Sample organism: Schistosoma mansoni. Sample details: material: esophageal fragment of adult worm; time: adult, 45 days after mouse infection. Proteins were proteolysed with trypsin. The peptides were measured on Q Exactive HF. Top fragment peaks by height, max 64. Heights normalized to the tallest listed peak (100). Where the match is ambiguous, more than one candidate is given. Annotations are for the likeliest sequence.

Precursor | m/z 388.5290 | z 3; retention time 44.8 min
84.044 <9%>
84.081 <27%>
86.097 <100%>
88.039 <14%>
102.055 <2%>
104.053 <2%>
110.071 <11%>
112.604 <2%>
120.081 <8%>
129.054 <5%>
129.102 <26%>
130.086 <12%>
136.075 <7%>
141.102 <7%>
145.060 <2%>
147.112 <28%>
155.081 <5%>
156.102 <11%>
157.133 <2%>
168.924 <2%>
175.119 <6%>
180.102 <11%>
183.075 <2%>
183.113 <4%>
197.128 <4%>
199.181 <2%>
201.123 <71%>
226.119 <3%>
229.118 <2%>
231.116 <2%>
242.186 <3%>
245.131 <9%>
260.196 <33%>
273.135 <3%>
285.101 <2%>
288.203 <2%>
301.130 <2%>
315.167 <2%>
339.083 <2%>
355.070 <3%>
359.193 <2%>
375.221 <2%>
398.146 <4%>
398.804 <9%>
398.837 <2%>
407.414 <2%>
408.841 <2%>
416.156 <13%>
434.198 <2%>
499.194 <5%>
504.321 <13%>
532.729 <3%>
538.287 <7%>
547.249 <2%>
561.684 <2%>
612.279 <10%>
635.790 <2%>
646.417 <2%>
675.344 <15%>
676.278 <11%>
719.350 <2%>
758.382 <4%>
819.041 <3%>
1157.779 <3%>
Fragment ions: imm L/I = 86.10, a2 = 201.12, y2 = 260.20, y1 = 147.11, imm K-NH3 = 84.08, y1-H2O = 129.10, y5 = 675.34, a1 = 88.04, int(HYD) = 416.16, y1-NH3 = 130.09, imm H = 110.07, y4 = 538.29, imm Y = 136.08, y6-CH4SO = 758.38, y2-H2O = 242.19, int(HY-CO) = 273.14, int(HY) = 301.13, b2 = 229.12, imm M = 104.05, y3 = 375.22, int(M(ox)H) = 285.10
Peptide call: DILM(ox)HYDLK (confidence 0.99)
Elemental formula: C52H82N12O16S; Mass error: -3.5 ppm; Share of listed intensity explained: 67%; Bonds covered: 6 of 8; Source protein: Putative chloride intracellular channel (G4VGU2); Neutral mass: 1162.565 Da; Residues whose order the peaks leave open: D1-I2, L3-M4